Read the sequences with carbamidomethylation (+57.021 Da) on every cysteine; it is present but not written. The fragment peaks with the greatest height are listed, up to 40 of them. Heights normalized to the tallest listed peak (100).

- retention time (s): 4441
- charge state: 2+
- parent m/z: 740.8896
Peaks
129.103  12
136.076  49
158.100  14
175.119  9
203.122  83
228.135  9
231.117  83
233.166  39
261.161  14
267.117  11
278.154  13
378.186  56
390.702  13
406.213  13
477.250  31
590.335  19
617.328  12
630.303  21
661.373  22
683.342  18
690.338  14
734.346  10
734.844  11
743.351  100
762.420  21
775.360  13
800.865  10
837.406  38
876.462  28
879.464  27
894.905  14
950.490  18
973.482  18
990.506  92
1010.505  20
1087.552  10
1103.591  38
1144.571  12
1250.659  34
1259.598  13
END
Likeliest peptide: MVFINNTALAQMK, almost certain, 99%
Formula: C65H109N17O18S2
Calculated monoisotopic mass: 1479.7578 Da
Precursor error: +4.6 ppm
Explained intensity: 58%
Cleavages seen: 10 of 12
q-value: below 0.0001
Protein match: Leucine-rich PPR motif-containing protein, mitochondrial (Lrpprc, G3GV47)
Stretches of unproven order: M1-V2, M12-K13
Peak labels: 990.506 (y9), 203.122 (a2), 231.117 (b2), 378.186 (b3), 233.166 (int FI-CO), 1103.591 (y10), 1250.659 (y11), 477.250 (y4), 876.462 (y8), 661.373 (y6), 762.420 (y7), 590.335 (y5), 973.482 (y9-NH3), 261.161 (int FI), 278.154 (y2), 406.213 (y3), 129.103 (y1-H2O), 228.135 (int IN)

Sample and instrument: The sample analysed here came from Cricetulus griseus. Sample details: strain: CHO-K1GS (non-antibody producing); material: cell pellet; medium: CD FortiCHO with 4 mM L-glutamine; treatment: cycloheximide before harvest; dose: 100 µg/ml for 5 min; time: 96 h (exponential phase). Digestion: trypsin. Recorded with HCD fragmentation (instrument: Orbitrap Eclipse).